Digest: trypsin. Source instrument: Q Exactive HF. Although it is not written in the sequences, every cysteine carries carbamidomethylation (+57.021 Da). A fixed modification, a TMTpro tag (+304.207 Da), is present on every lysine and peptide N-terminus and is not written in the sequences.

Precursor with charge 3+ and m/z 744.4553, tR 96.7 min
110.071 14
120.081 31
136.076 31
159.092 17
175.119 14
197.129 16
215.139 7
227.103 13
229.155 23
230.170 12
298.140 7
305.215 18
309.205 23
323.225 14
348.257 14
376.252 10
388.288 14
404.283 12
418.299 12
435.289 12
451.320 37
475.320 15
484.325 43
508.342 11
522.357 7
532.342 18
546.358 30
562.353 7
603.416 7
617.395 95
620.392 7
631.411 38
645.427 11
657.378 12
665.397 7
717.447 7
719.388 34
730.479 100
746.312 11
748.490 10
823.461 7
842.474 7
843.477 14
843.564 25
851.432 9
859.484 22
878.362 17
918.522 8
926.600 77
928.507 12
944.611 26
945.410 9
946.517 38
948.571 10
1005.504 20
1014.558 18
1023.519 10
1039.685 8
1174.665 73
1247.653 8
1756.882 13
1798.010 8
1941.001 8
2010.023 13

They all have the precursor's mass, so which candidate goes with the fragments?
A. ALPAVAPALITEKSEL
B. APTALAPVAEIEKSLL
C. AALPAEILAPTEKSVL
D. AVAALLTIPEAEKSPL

Candidate D. Matching the b and y ions to the spectrum gives 1 for A, 1 for B, 1 for C and 11 for D.

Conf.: confident
Marked peaks:
197.129  LT-H2O internal
215.139  LT internal
227.103  PE internal
229.155  y2
298.140  PEA internal
305.215  tag ion
348.257  a1
376.252  b1
475.320  b2
546.358  b3
562.353  EK internal
617.395  b4
730.479  b5
748.490  y4
843.564  b6
859.484  PEAEK internal
926.600  b7-H2O
944.611  b7
946.517  PEAEKS internal
948.571  y6
1039.685  b8-H2O
1174.665  y8